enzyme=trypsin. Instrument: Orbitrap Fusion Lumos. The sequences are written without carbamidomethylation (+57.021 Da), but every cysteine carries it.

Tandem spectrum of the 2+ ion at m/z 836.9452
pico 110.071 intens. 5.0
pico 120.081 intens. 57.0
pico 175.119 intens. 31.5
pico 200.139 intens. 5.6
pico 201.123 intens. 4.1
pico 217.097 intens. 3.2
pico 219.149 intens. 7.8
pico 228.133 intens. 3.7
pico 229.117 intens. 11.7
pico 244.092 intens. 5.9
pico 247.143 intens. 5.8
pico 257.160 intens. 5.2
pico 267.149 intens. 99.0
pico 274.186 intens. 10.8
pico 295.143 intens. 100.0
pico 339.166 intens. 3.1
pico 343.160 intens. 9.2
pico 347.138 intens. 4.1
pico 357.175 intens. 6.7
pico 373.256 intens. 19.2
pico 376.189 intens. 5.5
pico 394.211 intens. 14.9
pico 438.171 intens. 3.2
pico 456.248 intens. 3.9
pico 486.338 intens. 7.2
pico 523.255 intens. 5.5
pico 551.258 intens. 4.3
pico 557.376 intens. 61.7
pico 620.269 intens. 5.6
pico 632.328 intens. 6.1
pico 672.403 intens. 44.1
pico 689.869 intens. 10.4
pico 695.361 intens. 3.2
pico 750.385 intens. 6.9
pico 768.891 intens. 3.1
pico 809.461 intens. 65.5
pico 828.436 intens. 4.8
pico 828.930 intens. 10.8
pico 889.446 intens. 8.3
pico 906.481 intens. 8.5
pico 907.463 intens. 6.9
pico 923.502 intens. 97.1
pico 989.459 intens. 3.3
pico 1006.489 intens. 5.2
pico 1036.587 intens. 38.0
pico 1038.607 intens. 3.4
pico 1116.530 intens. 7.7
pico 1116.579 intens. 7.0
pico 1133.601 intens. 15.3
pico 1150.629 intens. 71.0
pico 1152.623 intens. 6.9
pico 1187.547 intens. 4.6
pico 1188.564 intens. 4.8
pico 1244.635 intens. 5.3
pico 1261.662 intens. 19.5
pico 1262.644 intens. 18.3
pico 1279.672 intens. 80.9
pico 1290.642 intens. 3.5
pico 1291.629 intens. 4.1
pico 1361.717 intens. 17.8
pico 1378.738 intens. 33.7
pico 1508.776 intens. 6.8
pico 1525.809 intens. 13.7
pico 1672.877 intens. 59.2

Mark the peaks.
110.071 immonium H
120.081 immonium F
175.119 y1
200.139 internal NL-CO
201.123 internal VE-CO
219.149 internal FV-CO
228.133 internal NL
229.117 internal VE
244.092 internal EN
247.143 internal FV
257.160 y2-NH3
267.149 a2
274.186 y2
295.143 b2
339.166 internal ENL-H2O
343.160 internal VEN
357.175 internal ENL
373.256 y3
376.189 internal FVE
394.211 b3
438.171 internal NHDA
456.248 internal VENL
486.338 y4
523.255 b4
557.376 y5
620.269 b5-NH3
672.403 y6
689.869 y12++
750.385 b6
809.461 y7
828.436 precursor-NH3++
906.481 y8-NH3
923.502 y8
1036.587 y9
1133.601 y10-NH3
1150.629 y10
1187.547 b10
1261.662 y11-H2O
1262.644 y11-NH3
1279.672 y11
1361.717 y12-NH3
1378.738 y12
1508.776 y13-NH3
1525.809 y13
1672.877 precursor

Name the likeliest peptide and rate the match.
FFVENLNHDAIVVR
Assignment confidence: confident

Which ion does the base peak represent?
Identity of m/z 295.143: b2 - the first 2 residues (FF), charge 1+.

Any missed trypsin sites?
No site was missed.

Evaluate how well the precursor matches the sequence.
Compared with the calculated m/z (836.9439), the error amounts to +1.5 ppm.